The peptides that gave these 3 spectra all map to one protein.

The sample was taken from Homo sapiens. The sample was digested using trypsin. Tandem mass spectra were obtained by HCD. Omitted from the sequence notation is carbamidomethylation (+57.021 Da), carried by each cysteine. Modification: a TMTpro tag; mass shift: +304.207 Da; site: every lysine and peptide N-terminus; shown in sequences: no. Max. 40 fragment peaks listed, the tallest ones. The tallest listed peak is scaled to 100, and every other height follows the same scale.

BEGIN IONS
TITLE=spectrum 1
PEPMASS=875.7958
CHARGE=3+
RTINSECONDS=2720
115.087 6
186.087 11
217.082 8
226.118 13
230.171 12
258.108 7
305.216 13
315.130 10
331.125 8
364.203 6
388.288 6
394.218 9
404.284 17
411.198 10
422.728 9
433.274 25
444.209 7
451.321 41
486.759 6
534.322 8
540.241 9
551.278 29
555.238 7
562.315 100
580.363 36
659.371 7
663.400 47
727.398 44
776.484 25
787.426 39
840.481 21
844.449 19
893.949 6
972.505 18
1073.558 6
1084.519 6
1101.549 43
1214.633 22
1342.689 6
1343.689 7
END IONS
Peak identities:
internal-QG: 186.087
internal-SE: 217.082
internal-PQ: 226.118
internal-QE: 258.108
intact tag: 305.216
internal-GQE: 315.130
internal-SEN: 331.125
y3²⁺: 364.203
internal-PQGQ: 411.198
b1: 433.274
internal-SENL: 444.209
y1: 451.321
a2: 534.322
internal-PQGQE: 540.241
b2: 562.315
y2: 580.363
b3: 659.371
y3-CH4SO: 663.400
y3: 727.398
y4-CH4SO: 776.484
b4: 787.426
y4: 840.481
b5: 844.449
b6: 972.505
a7: 1073.558
b7-NH3: 1084.519
b7: 1101.549
b8: 1214.633
b9: 1342.689
b9 isotope: 1343.689
Candidates, best first:
1) QEPQGQEIQSENLIM[+15.9949]EK, probability 99%

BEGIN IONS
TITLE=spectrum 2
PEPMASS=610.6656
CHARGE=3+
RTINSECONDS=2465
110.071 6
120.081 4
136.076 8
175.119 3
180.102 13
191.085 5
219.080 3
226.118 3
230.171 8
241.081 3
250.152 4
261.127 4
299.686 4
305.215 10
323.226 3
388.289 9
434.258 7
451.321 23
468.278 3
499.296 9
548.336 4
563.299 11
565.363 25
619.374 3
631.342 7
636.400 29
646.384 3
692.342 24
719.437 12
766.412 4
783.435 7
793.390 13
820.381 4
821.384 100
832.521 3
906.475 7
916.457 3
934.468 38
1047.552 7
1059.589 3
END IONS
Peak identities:
internal-M[+15.9949]A-CO: 191.085
internal-M[+15.9949]A: 219.080
internal-LM[+15.9949]: 261.127
intact tag: 305.215
b1: 434.258
y1: 451.321
y2-NH3: 548.336
b2: 563.299
y2: 565.363
y3-NH3: 619.374
y3: 636.400
b3: 692.342
y4-CH4SO: 719.437
y4-NH3: 766.412
y4: 783.435
a4: 793.390
b4: 821.384
y5-CH4SO: 832.521
a5: 906.475
b5-H2O: 916.457
b5: 934.468
b6: 1047.552
Candidates, best first:
1) EEEEILM[+15.9949]ANK, probability 99%

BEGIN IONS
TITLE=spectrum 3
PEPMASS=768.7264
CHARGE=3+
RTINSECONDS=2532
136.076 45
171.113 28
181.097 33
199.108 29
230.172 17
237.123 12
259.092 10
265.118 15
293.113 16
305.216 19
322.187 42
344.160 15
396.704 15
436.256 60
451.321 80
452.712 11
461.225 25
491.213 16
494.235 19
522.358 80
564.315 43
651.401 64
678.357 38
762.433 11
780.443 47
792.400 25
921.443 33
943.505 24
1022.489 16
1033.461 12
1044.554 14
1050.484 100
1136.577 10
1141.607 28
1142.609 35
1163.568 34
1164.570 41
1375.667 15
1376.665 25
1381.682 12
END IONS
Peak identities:
Imm-Y: 136.076
internal-PT-CO: 171.113
internal-PT-H2O: 181.097
internal-PT: 199.108
internal-TY-CO: 237.123
internal-EE: 259.092
internal-TY: 265.118
internal-YE: 293.113
intact tag: 305.216
b1: 436.256
y1: 451.321
internal-PTYE: 491.213
y2: 522.358
b2: 564.315
y3: 651.401
b3: 678.357
y4-H2O: 762.433
y4: 780.443
b4: 792.400
b5: 921.443
y5: 943.505
a6: 1022.489
b6-NH3: 1033.461
y6: 1044.554
b6: 1050.484
y7: 1141.607
y7 isotope: 1142.609
b7: 1163.568
b7 isotope: 1164.570
Candidates, best first:
1) MQNNEELPTYEEAK, probability 99%

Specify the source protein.
Angiomotin (AMOT, Q4VCS5).

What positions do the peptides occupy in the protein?
QEPQGQEIQSENLIMEK (78-94), MQNNEELPTYEEAK (100-113), EEEEILMANK (730-739).

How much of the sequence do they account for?
41/1084 residues (4%).